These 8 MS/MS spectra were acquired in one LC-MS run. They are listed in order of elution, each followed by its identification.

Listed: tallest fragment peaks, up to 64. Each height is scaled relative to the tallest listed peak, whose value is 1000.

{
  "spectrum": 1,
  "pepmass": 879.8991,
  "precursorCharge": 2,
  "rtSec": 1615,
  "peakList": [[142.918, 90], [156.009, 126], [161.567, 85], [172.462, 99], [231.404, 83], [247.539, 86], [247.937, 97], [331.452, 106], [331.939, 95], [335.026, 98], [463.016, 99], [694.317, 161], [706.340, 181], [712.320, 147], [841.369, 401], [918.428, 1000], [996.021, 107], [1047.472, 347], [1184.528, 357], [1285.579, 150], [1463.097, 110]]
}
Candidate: VSESATHEPDTQQSSR
Reliability: high
Share of listed intensity explained: 64% | From protein: Uncharacterized protein (LtaPh_0508800, A0A640K953) | Taxon: Leishmania tarentolae
Peak identities: [(918.428, "y8"), (841.369, "b8"), (1184.528, "y10"), (1047.472, "y9"), (694.317, "b7-H2O"), (1285.579, "y11"), (712.320, "b7")]

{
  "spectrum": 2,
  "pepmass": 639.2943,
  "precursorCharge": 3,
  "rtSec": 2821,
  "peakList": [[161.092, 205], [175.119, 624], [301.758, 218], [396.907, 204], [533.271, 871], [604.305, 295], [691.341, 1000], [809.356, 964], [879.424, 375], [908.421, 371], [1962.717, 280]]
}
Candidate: GGAGTHAGAEVESTSASAAER
Reliability: high
Share of listed intensity explained: 83% | From protein: Methyltransferase domain-containing protein (LtaPh_3402200, A0A640KX16) | Taxon: Leishmania tarentolae
Peak identities: [(691.341, "y7"), (809.356, "b10"), (533.271, "y5"), (175.119, "y1"), (879.424, "y9"), (908.421, "b11"), (604.305, "y6")]

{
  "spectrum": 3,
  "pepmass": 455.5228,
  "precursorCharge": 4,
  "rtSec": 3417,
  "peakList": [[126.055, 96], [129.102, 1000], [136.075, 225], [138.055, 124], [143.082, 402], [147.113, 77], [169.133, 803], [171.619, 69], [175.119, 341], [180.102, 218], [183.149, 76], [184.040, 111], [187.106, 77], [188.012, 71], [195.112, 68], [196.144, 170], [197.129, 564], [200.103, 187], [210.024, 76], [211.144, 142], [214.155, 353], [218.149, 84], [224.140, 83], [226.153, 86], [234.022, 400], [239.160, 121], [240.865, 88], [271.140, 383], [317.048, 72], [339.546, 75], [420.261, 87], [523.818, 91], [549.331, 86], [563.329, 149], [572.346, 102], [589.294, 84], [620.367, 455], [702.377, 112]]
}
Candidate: AAQLPVPPPKTRPPPPR
Reliability: high
Share of listed intensity explained: 23% | From protein: Large ribosomal subunit protein uL29m (LtaPh_0402500, A0A640K7U3) | Taxon: Leishmania tarentolae
Peak identities: [(620.367, "y11^2"), (143.082, "b2"), (271.140, "b3"), (175.119, "y1"), (563.329, "y5"), (420.261, "internal PPPK")]

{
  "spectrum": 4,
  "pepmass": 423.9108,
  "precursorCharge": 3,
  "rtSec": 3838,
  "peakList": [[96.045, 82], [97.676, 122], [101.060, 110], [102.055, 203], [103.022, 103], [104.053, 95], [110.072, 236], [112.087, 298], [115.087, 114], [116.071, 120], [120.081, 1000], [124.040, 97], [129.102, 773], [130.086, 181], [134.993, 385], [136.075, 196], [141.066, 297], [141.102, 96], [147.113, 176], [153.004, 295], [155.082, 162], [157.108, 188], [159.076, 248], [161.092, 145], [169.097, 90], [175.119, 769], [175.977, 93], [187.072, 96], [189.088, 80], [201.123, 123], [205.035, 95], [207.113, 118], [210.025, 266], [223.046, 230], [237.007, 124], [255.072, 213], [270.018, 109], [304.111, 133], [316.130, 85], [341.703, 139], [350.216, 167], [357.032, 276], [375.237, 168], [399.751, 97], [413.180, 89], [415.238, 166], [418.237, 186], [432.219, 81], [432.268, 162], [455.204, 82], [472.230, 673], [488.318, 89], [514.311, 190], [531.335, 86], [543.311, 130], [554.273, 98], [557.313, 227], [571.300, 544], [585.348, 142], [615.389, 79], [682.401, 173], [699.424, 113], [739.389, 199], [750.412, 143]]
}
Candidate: RWEVPAVTRR
Reliability: very high
Share of listed intensity explained: 38% | From protein: Phosphotyrosine protein phosphatase I domain-containing protein (LtaPh_0102000, A0A640K8P2) | Taxon: Leishmania tarentolae
Peak identities: [(175.119, "y1"), (472.230, "b3"), (571.300, "b4"), (112.087, "Imm-R-NH3"), (557.313, "y9^2"), (102.055, "Imm-E"), (739.389, "b6"), (514.311, "y4-NH3"), (157.108, "y1-H2O"), (418.237, "p-NH3^3"), (682.401, "y6-NH3"), (350.216, "y6^2"), (415.238, "y3-NH3"), (432.268, "y3"), (585.348, "y5-NH3"), (341.703, "y6-NH3^2"), (699.424, "y6"), (554.273, "b4-NH3"), (399.751, "y7^2"), (531.335, "y4"), (455.204, "b3-NH3")]

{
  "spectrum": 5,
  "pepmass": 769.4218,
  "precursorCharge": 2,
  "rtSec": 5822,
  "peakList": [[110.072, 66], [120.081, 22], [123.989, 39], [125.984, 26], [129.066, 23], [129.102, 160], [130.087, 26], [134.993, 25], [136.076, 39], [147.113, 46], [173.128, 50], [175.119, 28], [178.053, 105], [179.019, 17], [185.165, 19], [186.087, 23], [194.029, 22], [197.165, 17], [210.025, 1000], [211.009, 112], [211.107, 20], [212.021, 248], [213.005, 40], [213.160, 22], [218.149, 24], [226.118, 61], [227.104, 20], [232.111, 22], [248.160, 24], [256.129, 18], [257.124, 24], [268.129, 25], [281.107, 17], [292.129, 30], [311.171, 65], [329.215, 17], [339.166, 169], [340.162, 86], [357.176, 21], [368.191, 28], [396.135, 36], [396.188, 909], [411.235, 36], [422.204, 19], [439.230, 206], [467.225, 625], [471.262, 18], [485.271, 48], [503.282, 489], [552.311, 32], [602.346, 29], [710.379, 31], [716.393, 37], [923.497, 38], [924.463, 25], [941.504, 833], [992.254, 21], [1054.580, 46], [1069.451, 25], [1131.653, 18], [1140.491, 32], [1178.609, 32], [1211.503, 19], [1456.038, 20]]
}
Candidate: QVGAGAIPQNVPGTTK
Reliability: high
Share of listed intensity explained: 63% | From protein: Uncharacterized protein (LtaPh_3549900, A0A640KU21) | Taxon: Leishmania tarentolae
Peak identities: [(396.188, "b5-NH3"), (941.504, "y9"), (467.225, "b6-NH3"), (503.282, "y5"), (439.230, "internal PQNV"), (339.166, "b4-NH3"), (129.102, "y1-H2O"), (340.162, "internal PQN"), (311.171, "internal NVP"), (226.118, "internal PQ"), (485.271, "y5-H2O"), (147.113, "y1"), (1054.580, "y10"), (923.497, "y9-H2O"), (716.393, "y7"), (602.346, "y6"), (368.191, "internal NVPG"), (130.087, "y1-NH3"), (268.129, "b3-NH3"), (248.160, "y2"), (257.124, "internal GAGA"), (186.087, "internal GAG"), (129.066, "internal GA"), (357.176, "internal PGTT"), (211.107, "b2-NH3"), (256.129, "internal PGT")]

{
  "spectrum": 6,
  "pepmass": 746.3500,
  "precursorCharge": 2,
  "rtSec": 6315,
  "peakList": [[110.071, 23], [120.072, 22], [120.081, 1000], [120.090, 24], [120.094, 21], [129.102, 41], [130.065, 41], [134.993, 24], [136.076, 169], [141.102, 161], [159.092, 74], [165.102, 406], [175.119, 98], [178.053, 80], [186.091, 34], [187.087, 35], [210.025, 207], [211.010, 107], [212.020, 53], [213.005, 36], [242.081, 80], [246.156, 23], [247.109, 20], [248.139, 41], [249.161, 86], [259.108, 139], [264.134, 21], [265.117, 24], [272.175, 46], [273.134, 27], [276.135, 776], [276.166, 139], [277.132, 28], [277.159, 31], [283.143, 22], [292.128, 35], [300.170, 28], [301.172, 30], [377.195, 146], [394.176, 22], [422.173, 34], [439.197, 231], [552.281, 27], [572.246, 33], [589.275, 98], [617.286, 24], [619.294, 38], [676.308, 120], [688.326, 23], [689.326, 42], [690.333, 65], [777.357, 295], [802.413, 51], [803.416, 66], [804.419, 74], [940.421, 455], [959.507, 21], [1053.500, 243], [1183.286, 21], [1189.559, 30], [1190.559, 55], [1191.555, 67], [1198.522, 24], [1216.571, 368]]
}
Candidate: FQYLYTSPDMAR
Reliability: very high
Share of listed intensity explained: 63% | From protein: Uncharacterized protein (LtaPh_3028900, A0A640KMF6) | Taxon: Leishmania tarentolae
Peak identities: [(120.081, "Imm-F"), (276.135, "b2"), (940.421, "y8"), (1216.571, "y10"), (777.357, "y7"), (1053.500, "y9"), (439.197, "b3"), (136.076, "Imm-Y"), (377.195, "y3"), (259.108, "b2-NH3"), (676.308, "y6"), (589.275, "y5"), (175.119, "y1"), (248.139, "a2"), (292.128, "internal QY"), (422.173, "b3-NH3"), (572.246, "y5-NH3"), (552.281, "b4"), (265.117, "internal YT"), (246.156, "y2"), (264.134, "internal QY-CO"), (247.109, "internal YT-H2O")]

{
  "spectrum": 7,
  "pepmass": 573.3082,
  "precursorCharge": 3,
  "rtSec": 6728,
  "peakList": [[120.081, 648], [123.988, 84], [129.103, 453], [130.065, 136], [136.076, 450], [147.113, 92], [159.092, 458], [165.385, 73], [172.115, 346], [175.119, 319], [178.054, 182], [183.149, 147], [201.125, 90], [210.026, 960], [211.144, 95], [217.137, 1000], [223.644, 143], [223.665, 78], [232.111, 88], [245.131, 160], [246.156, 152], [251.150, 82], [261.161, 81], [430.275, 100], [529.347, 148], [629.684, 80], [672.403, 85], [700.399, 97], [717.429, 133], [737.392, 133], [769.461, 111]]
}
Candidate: MIDC[Carbamidomethyl]IGRETLVAIAR
Reliability: high
Share of listed intensity explained: 28% | From protein: Major vault protein (LtaPh_0500700, A0A640KE01) | Taxon: Leishmania tarentolae
Peak identities: [(217.137, "a2"), (175.119, "y1"), (245.131, "b2"), (246.156, "y2"), (529.347, "y5"), (737.392, "y13^2"), (430.275, "y4")]

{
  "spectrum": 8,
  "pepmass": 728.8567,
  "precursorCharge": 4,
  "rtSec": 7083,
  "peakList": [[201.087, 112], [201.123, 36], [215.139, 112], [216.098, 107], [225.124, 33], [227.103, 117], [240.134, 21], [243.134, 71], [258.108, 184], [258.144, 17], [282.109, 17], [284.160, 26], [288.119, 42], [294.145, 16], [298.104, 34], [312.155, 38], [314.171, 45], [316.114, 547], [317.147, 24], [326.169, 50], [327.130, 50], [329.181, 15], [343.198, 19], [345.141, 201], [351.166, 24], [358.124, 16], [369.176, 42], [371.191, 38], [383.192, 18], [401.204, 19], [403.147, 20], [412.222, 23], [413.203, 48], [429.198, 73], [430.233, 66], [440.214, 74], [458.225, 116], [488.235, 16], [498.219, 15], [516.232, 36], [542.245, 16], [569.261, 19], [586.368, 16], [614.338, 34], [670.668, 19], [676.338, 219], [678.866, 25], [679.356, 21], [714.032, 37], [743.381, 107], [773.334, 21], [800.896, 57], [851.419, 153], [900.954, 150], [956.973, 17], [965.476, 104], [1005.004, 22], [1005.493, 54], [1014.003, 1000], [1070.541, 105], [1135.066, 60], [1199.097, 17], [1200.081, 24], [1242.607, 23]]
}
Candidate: DAELSGAELPEVTDEEANRYHNLALR
Reliability: very high
Share of listed intensity explained: 85% | From protein: Trichohyalin (LtaPh_2210000, A0A640KG94) | Taxon: Leishmania tarentolae
Peak identities: [(1014.003, "y17^2"), (316.114, "b3"), (676.338, "y17^3"), (345.141, "internal SGAE"), (258.108, "internal GAE"), (851.419, "y14^2"), (900.954, "y15^2"), (227.103, "internal PE"), (201.087, "internal AE"), (215.139, "internal EL-CO"), (743.381, "y12^2"), (216.098, "internal SGA"), (1070.541, "y18^2"), (965.476, "y16^2"), (429.198, "b4"), (243.134, "internal EL"), (1135.066, "y19^2"), (800.896, "y13^2"), (1005.493, "y17-NH3^2"), (326.169, "internal PEV"), (314.171, "internal AEL"), (288.119, "a3"), (371.191, "internal GAEL"), (714.032, "y18^3"), (201.123, "internal LS"), (516.232, "b5"), (298.104, "b3-H2O"), (614.338, "y10^2"), (225.124, "internal EL-H2O"), (678.866, "y11^2"), (1242.607, "y22^2"), (1005.004, "y17-H2O^2"), (773.334, "b8"), (240.134, "internal LSG-H2O"), (401.204, "a4"), (1199.097, "y21^2"), (258.144, "internal LSG"), (542.245, "internal PEVTD"), (488.235, "a5"), (586.368, "y5"), (498.219, "b5-H2O"), (329.181, "internal LSGA")]

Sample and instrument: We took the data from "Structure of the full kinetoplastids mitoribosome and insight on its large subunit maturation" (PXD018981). Species in the dataset: Leishmania tarentolae and Trypanosoma cruzi cruzi. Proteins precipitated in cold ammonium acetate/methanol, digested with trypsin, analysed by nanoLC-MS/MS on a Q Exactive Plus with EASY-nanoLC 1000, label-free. The digestion used trypsin. Fragmentation used: HCD.